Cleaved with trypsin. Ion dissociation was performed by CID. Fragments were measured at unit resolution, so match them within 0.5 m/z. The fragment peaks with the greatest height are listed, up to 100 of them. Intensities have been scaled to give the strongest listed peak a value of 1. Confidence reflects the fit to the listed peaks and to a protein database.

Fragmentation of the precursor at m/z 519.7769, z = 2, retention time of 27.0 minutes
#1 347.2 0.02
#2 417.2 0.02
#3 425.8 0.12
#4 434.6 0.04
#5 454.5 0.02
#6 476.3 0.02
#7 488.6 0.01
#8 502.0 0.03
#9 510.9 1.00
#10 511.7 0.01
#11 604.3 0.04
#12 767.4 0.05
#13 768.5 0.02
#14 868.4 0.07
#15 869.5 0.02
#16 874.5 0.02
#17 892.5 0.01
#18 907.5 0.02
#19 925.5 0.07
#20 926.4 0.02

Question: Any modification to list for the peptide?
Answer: No, there is none to report.

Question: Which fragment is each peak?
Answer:
y3 +SIK 347.2
y4 +E 476.3
y5 +Q 604.3
y6 +Y 767.4
y7 +T 868.4
y7 2+ 434.6
y8 +G 925.5
b8 892.5
y7-H2O 2+ 425.8
b4-H2O 417.2
precursor-H2O 2+ 510.9
y6 M+1 768.5
y7 M+1 869.5
y8 M+1 926.4

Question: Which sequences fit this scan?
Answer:
1. IGTYQESIK (99%)

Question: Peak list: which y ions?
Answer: y3, y4, y5, y6, y7 and y8.

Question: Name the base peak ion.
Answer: m/z 510.9 is assigned as precursor-H2O 2+, that is, the whole peptide after loss of water.

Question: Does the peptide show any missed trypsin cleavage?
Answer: Missed sites: 0.